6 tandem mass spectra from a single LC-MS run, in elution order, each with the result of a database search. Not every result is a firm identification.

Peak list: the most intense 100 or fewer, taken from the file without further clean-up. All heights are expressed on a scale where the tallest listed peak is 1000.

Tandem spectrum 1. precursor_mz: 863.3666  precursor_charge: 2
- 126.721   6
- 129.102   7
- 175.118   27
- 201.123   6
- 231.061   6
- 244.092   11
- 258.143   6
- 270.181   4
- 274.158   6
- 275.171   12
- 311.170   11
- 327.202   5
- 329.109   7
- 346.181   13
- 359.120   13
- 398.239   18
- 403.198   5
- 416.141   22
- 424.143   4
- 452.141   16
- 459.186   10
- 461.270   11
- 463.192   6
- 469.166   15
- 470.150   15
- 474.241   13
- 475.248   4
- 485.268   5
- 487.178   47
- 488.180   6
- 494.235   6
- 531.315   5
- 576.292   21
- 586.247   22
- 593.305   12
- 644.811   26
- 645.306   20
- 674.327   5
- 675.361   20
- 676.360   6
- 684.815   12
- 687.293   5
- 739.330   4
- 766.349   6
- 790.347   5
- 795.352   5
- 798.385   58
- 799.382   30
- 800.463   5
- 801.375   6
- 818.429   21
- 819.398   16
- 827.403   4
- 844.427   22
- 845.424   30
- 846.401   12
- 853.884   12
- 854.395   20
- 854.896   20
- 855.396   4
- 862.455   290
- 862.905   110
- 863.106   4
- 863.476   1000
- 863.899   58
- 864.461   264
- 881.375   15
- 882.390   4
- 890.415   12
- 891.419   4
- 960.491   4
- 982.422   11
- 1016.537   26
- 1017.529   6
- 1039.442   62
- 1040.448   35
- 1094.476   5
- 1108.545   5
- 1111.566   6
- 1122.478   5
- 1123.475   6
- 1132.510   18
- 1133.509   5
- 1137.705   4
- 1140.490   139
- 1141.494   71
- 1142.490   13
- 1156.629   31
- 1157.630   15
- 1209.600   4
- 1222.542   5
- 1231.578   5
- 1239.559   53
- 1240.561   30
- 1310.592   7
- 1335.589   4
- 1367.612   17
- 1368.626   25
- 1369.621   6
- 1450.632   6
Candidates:
1. DDQGAVTGTS(fo)YEQGNR (0.90)
Ions assigned:
y_1: 175.118
int VT: 201.123
b_2: 231.061
int DQ: 244.092
int VTG: 258.143
y_3: 346.181
b_3: 359.120
b_4: 416.141
a_5: 459.186
b_5-H2O: 469.166
b_5-NH3: 470.150
y_4: 474.241
y_4 13C: 475.248
b_5: 487.178
b_5 13C: 488.180
b_6: 586.247
b_7: 687.293
y_14-H2O^2: 739.330
y_6: 766.349
y_7: 881.375
y_8: 982.422
y_9: 1039.442
y_9 13C: 1040.448
y_10-H2O: 1122.478
y_10-NH3: 1123.475
y_10: 1140.490
y_10 13C: 1141.494
y_10 13C2: 1142.490
y_11-NH3: 1222.542
y_11: 1239.559
y_11 13C: 1240.561
y_12: 1310.592
y_13: 1367.612
y_13 13C: 1368.626
y_13 13C2: 1369.621

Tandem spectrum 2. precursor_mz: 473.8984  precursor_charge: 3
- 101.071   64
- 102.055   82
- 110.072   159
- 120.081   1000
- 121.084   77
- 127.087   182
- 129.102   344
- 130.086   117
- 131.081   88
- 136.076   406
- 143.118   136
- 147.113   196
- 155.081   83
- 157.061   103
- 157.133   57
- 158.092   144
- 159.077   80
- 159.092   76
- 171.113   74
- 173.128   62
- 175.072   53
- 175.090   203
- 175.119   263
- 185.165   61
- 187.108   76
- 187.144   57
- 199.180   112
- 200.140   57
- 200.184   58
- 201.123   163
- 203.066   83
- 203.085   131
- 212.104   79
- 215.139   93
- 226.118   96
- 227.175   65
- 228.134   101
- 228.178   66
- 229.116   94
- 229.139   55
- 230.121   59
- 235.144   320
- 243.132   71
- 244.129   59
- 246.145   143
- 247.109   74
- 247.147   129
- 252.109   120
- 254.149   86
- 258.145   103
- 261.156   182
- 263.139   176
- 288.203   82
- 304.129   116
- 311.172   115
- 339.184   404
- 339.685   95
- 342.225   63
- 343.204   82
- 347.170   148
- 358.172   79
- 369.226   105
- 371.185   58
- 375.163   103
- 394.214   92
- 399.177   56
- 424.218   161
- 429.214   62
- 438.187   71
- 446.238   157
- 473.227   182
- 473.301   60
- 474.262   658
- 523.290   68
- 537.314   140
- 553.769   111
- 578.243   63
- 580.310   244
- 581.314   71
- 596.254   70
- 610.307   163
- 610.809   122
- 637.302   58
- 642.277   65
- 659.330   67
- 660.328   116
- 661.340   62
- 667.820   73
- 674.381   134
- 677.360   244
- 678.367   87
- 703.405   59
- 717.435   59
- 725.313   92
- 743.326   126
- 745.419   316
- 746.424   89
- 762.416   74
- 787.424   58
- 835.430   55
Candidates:
1. FGGHWGTPGVYNK (0.99)
Ions assigned:
immonium H: 110.072
immonium F: 120.081
immonium F 13C: 121.084
y_1-H2O: 129.102
y_1-NH3: 130.086
y_2^2: 131.081
immonium Y: 136.076
y_1: 147.113
immonium W: 159.092
y_2-NH3: 244.129
int GGH: 252.109
int PGV: 254.149
y_2: 261.156
y_6^2: 339.184
y_6^2 13C: 339.685
a_4: 371.185
b_4: 399.177
y_3: 424.218
int GGHW: 438.187
y_4: 523.290
y_5: 580.310
y_5 13C: 581.314
b_6: 642.277
y_6-NH3: 660.328
y_6: 677.360
y_6 13C: 678.367
b_7-H2O: 725.313
b_7: 743.326
y_8: 835.430

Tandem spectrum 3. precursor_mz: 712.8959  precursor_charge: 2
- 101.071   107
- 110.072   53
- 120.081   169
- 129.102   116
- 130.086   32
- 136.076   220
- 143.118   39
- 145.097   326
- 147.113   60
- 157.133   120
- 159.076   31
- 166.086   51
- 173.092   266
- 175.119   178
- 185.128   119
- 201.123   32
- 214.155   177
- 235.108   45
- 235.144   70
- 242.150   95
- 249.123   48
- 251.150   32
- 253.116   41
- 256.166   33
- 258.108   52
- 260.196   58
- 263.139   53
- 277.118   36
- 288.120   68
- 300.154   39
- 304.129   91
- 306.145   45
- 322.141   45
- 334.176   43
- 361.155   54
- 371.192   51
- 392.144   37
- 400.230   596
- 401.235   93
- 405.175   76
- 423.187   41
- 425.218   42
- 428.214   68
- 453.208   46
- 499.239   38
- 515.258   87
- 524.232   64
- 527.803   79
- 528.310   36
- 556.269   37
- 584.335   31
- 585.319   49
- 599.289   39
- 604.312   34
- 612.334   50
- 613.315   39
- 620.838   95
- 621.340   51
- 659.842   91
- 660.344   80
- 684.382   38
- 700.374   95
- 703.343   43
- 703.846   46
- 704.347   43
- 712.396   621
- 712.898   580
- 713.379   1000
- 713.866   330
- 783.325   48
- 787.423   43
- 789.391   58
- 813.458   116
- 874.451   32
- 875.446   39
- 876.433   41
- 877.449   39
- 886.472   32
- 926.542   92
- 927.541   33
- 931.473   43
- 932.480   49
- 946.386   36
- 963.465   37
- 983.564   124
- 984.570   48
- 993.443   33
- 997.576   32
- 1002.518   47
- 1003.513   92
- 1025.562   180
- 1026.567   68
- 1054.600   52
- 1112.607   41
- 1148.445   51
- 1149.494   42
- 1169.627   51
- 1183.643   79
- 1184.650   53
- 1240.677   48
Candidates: no reliable match

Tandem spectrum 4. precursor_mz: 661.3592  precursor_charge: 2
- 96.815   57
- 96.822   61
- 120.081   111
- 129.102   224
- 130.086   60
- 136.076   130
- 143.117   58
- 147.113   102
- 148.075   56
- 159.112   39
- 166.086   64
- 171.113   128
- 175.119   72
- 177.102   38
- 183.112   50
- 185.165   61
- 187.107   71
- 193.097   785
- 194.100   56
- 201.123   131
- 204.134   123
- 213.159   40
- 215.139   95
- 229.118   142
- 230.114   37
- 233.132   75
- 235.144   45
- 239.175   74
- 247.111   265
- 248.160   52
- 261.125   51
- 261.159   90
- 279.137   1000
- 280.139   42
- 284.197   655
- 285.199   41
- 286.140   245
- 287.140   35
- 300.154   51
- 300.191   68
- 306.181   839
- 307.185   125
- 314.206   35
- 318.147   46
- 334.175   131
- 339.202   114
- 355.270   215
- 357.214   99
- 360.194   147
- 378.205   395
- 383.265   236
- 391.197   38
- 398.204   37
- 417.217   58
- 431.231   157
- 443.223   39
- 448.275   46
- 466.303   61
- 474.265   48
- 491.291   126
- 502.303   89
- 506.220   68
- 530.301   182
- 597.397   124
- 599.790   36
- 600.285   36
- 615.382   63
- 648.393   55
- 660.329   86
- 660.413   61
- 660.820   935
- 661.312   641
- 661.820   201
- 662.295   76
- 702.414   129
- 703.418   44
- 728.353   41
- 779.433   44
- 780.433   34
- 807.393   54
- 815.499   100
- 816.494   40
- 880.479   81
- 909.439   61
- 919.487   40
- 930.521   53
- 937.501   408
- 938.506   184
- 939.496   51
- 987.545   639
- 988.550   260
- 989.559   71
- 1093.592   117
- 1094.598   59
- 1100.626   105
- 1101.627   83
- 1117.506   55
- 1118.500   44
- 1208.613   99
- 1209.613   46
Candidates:
1. IDGVGTMSLSITK (0.90)
Ions assigned:
y_1-H2O: 129.102
y_1-NH3: 130.086
y_1: 147.113
a_2: 201.123
b_2: 229.118
y_2: 248.160
b_3: 286.140
b_3 13C: 287.140
y_4: 448.275
y_6: 648.393
y_7: 779.433
y_7 13C: 780.433
y_8: 880.479
y_9-H2O: 919.487
y_9: 937.501
y_9 13C: 938.506
y_11: 1093.592
y_11 13C: 1094.598
y_12: 1208.613
y_12 13C: 1209.613

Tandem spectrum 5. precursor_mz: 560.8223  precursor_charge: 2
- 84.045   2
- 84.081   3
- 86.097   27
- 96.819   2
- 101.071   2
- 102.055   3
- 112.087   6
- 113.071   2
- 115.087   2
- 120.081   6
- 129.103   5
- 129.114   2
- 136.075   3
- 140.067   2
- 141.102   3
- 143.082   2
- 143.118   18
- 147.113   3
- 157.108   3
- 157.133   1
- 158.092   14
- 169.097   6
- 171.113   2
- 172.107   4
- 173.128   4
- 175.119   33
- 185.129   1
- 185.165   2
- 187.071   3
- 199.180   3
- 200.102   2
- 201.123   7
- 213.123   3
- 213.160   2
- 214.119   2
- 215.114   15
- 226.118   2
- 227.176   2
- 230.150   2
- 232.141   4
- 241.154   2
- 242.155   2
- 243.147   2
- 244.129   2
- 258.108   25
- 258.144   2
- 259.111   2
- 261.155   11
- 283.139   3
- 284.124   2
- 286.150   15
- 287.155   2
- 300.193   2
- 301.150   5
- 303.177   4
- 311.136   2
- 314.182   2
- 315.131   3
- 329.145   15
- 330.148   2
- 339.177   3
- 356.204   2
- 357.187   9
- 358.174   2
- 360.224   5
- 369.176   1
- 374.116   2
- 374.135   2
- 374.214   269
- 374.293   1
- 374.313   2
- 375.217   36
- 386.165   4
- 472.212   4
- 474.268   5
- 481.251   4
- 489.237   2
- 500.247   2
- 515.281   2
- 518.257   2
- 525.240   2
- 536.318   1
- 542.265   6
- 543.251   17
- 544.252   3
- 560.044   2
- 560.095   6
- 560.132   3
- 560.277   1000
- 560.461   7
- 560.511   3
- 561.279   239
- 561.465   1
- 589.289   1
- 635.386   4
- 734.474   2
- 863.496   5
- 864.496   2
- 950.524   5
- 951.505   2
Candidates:
1. (cam)-LSEVVLTFR (0.75)
2. anything else (0.25)
Ions assigned:
immonium E-H2O: 84.045
immonium L/I: 86.097
immonium E: 102.055
immonium R-NH3: 112.087
immonium F: 120.081
immonium R: 129.114
a_1: 143.118
y_1-H2O: 157.108
y_1-NH3: 158.092
b_1: 171.113
y_1: 175.119
a_2: 230.150
b_2: 258.144
b_3-H2O: 369.176
y_4: 536.318
y_5: 635.386
y_7: 863.496
y_7 13C: 864.496
y_8: 950.524

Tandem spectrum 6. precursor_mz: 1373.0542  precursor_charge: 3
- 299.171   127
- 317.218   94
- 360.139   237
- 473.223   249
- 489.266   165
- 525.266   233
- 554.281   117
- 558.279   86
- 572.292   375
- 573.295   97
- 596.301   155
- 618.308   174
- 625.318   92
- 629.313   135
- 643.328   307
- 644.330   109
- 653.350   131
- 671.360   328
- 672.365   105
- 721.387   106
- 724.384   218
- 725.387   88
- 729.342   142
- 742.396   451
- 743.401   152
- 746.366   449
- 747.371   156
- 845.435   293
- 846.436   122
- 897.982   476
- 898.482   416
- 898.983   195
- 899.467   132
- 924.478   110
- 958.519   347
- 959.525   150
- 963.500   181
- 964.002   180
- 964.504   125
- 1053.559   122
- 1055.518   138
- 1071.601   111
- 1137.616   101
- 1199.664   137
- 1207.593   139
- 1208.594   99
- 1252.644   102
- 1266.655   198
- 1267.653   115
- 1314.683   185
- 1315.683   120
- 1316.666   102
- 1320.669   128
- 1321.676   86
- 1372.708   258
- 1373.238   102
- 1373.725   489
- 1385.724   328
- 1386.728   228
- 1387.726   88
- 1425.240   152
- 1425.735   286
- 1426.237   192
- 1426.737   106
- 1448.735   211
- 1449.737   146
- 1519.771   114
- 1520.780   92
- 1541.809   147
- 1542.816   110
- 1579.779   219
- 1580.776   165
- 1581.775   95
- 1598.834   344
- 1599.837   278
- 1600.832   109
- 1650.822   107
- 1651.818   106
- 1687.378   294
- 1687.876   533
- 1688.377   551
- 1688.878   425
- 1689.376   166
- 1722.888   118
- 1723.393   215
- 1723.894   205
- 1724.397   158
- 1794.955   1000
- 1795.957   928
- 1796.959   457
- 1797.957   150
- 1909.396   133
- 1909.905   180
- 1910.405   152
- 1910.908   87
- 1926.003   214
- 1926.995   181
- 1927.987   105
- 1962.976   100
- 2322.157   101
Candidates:
1. TEEIVVAPGQLEPVGSVQDIQMPVGGVADQILVQEGDAVK isolated at M+2 (0.99)
Ions assigned:
int GQL: 299.171
y_3: 317.218
b_3: 360.139
b_4: 473.223
y_5: 489.266
int PGQLE: 525.266
b_5-H2O: 554.281
b_5: 572.292
b_5 13C: 573.295
y_6: 618.308
b_6-H2O: 653.350
b_6: 671.360
b_6 13C: 672.365
b_7-H2O: 724.384
b_7-H2O 13C: 725.387
y_7-NH3: 729.342
b_7: 742.396
b_7 13C: 743.401
y_7: 746.366
y_7 13C: 747.371
y_8: 845.435
y_8 13C: 846.436
y_18^2: 897.982
y_18^2 13C: 898.482
y_18^2 13C2: 898.983
y_9: 958.519
y_9 13C: 959.525
y_19^2: 963.500
y_19^2 13C: 964.002
y_19^2 13C2: 964.504
y_10: 1071.601
b_11: 1137.616
y_11: 1199.664
b_12: 1266.655
b_12 13C: 1267.653
y_12: 1314.683
y_12 13C: 1315.683
y_13: 1385.724
y_13 13C: 1386.728
y_13 13C2: 1387.726
y_28^2: 1425.240
y_28^2 13C: 1425.735
y_28^2 13C2: 1426.237
y_28^2 13C3: 1426.737
y_15: 1541.809
y_15 13C: 1542.816
y_16: 1598.834
y_16 13C: 1599.837
y_16 13C2: 1600.832
y_33^2: 1687.378
y_33^2 13C: 1687.876
y_33^2 13C2: 1688.377
y_33^2 13C3: 1688.878
y_34^2: 1722.888
y_34^2 13C: 1723.393
y_34^2 13C2: 1723.894
y_34^2 13C3: 1724.397
y_18: 1794.955
y_18 13C: 1795.957
y_18 13C2: 1796.959
y_18 13C3: 1797.957
y_19: 1926.003
y_19 13C: 1926.995
y_19 13C2: 1927.987

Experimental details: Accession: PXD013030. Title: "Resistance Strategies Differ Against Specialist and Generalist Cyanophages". Proteolysis was carried out with trypsin. Fragmentation by HCD; spectra measured on Q Exactive.